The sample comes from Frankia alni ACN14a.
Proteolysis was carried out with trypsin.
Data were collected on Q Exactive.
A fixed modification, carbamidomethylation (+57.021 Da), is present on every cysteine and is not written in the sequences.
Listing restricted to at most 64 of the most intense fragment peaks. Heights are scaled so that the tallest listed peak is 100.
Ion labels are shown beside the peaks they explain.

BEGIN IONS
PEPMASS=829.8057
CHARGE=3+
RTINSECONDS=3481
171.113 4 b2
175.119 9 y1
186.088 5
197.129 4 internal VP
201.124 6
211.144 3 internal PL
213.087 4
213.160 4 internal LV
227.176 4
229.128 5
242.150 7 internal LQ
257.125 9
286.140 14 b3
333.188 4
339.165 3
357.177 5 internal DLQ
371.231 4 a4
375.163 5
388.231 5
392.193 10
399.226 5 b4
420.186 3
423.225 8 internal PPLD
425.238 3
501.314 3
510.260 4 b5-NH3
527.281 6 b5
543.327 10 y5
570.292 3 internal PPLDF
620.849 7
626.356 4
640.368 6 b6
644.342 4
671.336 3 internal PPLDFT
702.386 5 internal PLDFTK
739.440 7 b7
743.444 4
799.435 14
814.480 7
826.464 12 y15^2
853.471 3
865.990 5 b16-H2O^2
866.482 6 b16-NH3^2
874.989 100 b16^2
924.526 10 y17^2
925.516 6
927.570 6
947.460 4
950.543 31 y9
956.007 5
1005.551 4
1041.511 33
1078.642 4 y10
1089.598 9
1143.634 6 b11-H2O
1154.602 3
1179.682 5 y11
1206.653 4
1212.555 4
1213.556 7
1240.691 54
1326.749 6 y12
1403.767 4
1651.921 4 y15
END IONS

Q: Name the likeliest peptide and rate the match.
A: {"GLDLQLVPPLDFTKPNPVPGLTR": "99%"}

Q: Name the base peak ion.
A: m/z 874.989 represents b16^2, namely the first 16 residues (GLDLQLVPPLDFTKPN), charge 2+.

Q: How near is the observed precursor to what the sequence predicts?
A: The theoretical m/z is 829.8038, which gives an error of +2.2 ppm.